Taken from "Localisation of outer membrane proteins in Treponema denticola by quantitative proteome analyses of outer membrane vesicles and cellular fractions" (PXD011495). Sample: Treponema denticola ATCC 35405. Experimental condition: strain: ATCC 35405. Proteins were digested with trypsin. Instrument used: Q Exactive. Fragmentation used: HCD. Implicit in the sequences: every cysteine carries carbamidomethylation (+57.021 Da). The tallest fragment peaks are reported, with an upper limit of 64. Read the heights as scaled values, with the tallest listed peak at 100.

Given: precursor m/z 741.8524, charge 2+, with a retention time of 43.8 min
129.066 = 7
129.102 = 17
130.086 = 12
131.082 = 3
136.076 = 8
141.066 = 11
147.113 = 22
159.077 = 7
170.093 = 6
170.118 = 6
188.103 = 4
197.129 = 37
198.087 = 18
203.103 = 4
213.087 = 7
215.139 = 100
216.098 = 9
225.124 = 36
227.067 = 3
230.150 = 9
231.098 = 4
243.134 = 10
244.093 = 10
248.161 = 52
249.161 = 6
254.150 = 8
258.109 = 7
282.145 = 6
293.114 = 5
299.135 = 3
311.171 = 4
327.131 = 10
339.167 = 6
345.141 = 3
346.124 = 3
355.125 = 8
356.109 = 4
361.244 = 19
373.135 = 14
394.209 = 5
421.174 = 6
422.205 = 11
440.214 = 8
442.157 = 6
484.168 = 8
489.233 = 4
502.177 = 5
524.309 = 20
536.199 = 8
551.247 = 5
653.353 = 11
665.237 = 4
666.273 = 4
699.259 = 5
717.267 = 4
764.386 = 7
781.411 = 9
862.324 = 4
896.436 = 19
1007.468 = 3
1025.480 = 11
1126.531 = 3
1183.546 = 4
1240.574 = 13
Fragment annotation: {"147.113": "y1", "248.161": "y2", "361.244": "y3", "524.309": "y4", "653.353": "y5", "781.411": "y6", "896.436": "y7", "1025.480": "y8", "1126.531": "y9", "1183.546": "y10", "1240.574": "y11", "243.134": "b2", "129.102": "y1-H2O", "130.086": "y1-NH3", "230.150": "y2-H2O", "764.386": "y6-NH3", "1007.468": "y8-H2O", "225.124": "b2-H2O", "282.145": "b3-H2O", "339.167": "b4-H2O", "440.214": "b5-H2O", "215.139": "a2", "131.082": "int GT-CO", "141.066": "int GT-H2O", "159.077": "int GT", "198.087": "int GGT-H2O", "203.103": "int TE-CO", "213.087": "int TE-H2O", "216.098": "int GGT", "231.098": "int TE", "244.093": "int DQ", "258.109": "int QE", "293.114": "int EY", "345.141": "int GGTE", "346.124": "int TED", "355.125": "int EDQ-H2O", "373.135": "int EDQ", "421.174": "int QEY", "502.177": "int EDQE", "536.199": "int DQEY", "136.076": "immonium Y"}
Proposed peptides:
1. ELGGTEDQEYITK, firm, 99%
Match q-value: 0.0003; Protein match: M18 family aminopeptidase (TDE_0829, Q73PH0); Location: 411-423; Protein's organism: Treponema denticola; Precursor neutral mass: 1481.690 Da; Order not fixed by the main ion series: E1-L2